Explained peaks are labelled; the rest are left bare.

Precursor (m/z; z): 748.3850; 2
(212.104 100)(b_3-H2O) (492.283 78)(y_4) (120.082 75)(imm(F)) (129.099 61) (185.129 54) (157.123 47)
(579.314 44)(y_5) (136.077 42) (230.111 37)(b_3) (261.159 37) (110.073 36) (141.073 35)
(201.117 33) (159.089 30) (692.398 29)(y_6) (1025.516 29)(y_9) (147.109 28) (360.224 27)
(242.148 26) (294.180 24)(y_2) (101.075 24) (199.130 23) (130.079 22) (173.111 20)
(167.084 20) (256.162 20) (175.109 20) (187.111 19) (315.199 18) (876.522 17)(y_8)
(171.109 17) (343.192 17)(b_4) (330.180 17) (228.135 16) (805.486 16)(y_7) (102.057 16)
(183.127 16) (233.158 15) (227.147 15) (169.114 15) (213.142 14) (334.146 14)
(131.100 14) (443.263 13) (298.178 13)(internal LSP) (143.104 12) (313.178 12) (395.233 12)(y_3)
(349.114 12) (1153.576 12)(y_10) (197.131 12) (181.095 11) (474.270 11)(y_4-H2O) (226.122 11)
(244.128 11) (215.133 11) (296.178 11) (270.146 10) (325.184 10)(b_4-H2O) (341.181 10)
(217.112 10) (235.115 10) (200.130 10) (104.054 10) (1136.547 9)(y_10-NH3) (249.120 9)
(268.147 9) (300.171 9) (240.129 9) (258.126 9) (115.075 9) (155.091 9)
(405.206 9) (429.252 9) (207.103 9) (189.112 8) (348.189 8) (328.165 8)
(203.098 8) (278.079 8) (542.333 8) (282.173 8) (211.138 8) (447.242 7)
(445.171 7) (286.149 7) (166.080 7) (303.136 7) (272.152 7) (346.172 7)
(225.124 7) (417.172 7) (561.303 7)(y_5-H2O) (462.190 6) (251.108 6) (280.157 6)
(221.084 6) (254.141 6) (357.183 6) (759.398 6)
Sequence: GTALQC[+45.9877]AILSPTFK, secure
PTMs: methylthio (MMTS) blocking on C6
Formula: C66H110N16O19S2
Calculated monoisotopic mass: 1494.7575 Da
Precursor mass error: -1.3 ppm
Explained intensity: 30%
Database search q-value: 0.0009
Source protein: Heat shock 70 kDa protein (LOC102600791, M1D3P9)
Position in protein: 372-385
Observed mass: 1494.755 Da
Residues whose order the peaks leave open: G1-A3, F13-K14

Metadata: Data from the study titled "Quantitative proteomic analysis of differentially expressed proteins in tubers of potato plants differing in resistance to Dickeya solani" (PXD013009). Source species: Solanum tuberosum. Experimental condition: material: tuber tissue. Proteolytic enzyme: trypsin. The spectra were recorded on Q Exactive.